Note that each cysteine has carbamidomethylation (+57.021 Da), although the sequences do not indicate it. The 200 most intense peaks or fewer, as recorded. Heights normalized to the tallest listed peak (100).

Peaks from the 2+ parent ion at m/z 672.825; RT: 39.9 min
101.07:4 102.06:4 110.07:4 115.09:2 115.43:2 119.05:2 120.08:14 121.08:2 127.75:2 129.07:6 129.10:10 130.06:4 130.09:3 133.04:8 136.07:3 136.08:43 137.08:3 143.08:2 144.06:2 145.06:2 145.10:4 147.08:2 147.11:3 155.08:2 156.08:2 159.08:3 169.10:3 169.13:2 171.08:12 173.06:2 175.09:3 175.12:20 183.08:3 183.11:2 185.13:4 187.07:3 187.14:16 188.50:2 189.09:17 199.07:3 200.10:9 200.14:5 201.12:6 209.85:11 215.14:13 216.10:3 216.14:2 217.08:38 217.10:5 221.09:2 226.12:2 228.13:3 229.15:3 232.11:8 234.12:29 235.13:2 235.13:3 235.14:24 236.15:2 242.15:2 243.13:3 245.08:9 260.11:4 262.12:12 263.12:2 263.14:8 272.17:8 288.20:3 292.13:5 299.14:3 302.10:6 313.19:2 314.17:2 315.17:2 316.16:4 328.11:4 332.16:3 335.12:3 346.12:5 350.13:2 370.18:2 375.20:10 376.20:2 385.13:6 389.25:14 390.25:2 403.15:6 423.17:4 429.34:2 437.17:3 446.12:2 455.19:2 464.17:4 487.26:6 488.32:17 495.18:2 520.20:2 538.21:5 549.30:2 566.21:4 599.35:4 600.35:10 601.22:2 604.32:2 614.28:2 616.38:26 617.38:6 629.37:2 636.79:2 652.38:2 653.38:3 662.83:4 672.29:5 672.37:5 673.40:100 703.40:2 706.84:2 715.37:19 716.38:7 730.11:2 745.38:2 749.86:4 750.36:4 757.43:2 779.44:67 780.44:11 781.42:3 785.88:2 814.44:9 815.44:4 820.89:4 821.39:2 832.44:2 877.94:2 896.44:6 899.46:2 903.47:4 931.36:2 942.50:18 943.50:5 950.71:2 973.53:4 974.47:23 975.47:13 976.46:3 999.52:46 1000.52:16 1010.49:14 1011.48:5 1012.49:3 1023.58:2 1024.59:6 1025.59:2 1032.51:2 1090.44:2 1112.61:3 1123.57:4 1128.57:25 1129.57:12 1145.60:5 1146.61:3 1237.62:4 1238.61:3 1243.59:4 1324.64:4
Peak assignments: imm. Q (101.07); imm. E (102.06); imm. Y (136.08); imm. Y isotope (137.08); int(EG-CO) (159.08); y1 (175.12); int(VT-H2O) (183.11); int(EG) (187.07); int(TL-CO) (187.14); a2 (189.09); b2-H2O (199.07); int(QV-CO) (200.14); int(VT) (201.12); int(TL) (215.14); int(TL) isotope (216.14); b2 (217.08); int(GY) (221.09); int(QV) (228.13); int(DE) (245.08); y2 (288.20); int(YQ) (292.13); int(DEG) (302.10); b3-H2O (328.11); b3 (346.12); int(EGY) (350.13); b4-H2O (385.13); y3 (389.25); y3 isotope (390.25); b4 (403.15); int(YYQ) (455.19); y4 (488.32); a5 (538.21); b5 (566.21); y5-NH3 (599.35); y5 (616.38); y5 isotope (617.38); y6 (779.44); y6 isotope (780.44); y7 (942.50); y7 isotope (943.50); y8 (999.52); y8 isotope (1000.52); y9 (1128.57); y9 isotope (1129.57); y10 (1243.59)
Proposed sequence: TDEGYYQVTLR
Probability: 0.99
Could also be: none found
Formula: C59H89N15O21; Explained intensity: 45%; Observed mass: 1343.635 Da; Order not fixed by the main ion series: none

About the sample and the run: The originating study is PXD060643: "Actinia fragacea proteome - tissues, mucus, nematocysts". Species: Actinia fragacea. Recorded for this sample: extract: SDT buffer protein extract, trypsin digest. Cleaved with trypsin. These spectra were measured on Q Exactive HF.